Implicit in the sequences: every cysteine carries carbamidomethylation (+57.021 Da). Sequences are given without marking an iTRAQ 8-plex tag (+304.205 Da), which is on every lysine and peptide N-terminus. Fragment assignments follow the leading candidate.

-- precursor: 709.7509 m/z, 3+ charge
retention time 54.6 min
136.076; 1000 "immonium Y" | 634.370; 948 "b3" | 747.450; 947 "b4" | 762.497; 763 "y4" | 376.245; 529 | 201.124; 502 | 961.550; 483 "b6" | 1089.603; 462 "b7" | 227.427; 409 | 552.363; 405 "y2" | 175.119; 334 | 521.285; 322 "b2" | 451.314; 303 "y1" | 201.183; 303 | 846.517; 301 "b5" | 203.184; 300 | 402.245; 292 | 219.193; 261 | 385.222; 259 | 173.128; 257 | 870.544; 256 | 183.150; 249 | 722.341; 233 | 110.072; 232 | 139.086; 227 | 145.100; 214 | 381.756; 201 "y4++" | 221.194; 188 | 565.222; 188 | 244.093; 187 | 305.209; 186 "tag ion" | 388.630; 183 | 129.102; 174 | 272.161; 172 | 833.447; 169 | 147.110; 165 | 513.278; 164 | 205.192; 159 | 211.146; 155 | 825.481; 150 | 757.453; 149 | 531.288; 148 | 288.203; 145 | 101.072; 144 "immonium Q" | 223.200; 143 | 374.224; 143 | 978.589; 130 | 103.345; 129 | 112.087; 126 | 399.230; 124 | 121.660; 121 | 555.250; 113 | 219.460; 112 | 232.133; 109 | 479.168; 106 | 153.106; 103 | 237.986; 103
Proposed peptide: SELLVDQYLPLTK (almost certain, 99%)
Modifications: only the fixed ones
Monoisotopic mass: 2126.2448 Da
Precursor mass error: -6.6 ppm
Order not shown by the fragments: S1-E2, Y8-L9, P10-L11

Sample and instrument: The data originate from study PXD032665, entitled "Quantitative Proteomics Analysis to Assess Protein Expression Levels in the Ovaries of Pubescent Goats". Biological source: Capra hircus. Enzyme used for proteolysis: trypsin. The spectra were recorded on Q Exactive HF.